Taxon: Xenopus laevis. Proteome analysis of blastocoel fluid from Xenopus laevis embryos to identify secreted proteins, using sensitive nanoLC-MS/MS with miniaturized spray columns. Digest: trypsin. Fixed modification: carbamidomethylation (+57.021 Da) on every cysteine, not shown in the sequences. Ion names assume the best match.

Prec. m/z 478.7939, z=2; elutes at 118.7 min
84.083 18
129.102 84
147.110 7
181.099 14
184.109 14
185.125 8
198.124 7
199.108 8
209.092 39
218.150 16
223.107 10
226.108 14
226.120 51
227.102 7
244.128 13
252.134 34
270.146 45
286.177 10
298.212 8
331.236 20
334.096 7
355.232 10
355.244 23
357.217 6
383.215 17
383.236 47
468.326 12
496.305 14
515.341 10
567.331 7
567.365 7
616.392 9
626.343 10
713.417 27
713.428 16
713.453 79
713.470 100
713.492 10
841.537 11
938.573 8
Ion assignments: y1-H2O = 129.10; y1 = 147.11; y2 = 218.15; b2-H2O = 226.12; b2-NH3 = 227.10; b2 = 244.13; internal PTA-H2O = 252.13; internal PTA = 270.15; internal TAI = 286.18; internal AII = 298.21; y3 = 331.24; y7 2+ = 357.22; internal PTAII = 496.31; y5 = 515.34; y6 = 616.39; b6 = 626.34; y7 = 713.45; y8 = 841.54
Proposed sequence: DKPTAIIAK (confidence 0.99)
Explained intensity: 51%; Bonds covered: 7 of 8; Source protein: transketolase (tktl2.L, Q9I8J7); Residues: 236-244; Neutral mass: 955.573 Da